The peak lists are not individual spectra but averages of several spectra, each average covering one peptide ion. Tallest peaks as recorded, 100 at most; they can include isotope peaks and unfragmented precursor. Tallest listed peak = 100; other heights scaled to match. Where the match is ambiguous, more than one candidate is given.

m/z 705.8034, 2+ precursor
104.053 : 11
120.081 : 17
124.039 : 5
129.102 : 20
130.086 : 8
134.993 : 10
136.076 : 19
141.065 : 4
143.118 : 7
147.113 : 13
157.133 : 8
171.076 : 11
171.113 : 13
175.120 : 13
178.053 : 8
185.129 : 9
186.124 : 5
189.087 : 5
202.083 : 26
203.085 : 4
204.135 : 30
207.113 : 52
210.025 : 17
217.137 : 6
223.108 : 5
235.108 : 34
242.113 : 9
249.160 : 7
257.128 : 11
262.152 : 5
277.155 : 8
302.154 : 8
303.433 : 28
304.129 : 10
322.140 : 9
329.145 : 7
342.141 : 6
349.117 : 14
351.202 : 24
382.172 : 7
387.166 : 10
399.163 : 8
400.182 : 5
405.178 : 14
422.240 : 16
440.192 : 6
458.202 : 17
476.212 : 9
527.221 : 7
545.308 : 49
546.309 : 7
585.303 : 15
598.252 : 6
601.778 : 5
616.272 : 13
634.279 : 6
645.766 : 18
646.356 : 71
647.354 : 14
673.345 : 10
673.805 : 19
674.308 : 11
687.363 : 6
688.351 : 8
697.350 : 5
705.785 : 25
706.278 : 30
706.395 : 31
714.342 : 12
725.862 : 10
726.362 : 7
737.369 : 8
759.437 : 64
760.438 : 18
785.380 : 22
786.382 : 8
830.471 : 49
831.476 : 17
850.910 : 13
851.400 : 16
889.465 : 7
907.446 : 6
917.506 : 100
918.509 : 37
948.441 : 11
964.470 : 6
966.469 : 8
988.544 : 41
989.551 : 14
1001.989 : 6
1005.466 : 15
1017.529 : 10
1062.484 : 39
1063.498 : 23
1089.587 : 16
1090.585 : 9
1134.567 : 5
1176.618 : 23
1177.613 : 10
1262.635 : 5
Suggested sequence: SGGM[Oxidation]GGYAEYAFGK (almost certain)
Theoretical neutral mass: 1409.5922 Da
Explained intensity: 26%
Organism: Escherichia coli
Order not fixed by the main ion series: S1-G3
Assigned peaks: 104.053 = imm(M), 120.081 = imm(F), 129.102 = y(1)-H2O, 130.086 = y(1)-NH3, 136.076 = imm(Y), 147.113 = y(1), 186.124 = y(2)-H2O, 202.083 = b(3), 203.085 = b(3) M+1, 204.135 = y(2), 342.141 = b(5)-CH4SO, 349.117 = b(4), 351.202 = y(3), 382.172 = int. YAF, 399.163 = b(6)-CH4SO, 422.240 = y(4), 527.221 = int. YAEY, 585.303 = y(5), 673.805 = parent-CH4SO++, 674.308 = parent-CH4SO++ M+1, 714.342 = y(6), 785.380 = y(7), 786.382 = y(7) M+1, 948.441 = y(8), 1005.466 = y(9), 1062.484 = y(10), 1063.498 = y(10) M+1

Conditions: Derived from Escherichia coli. Method used for fragmentation: HCD.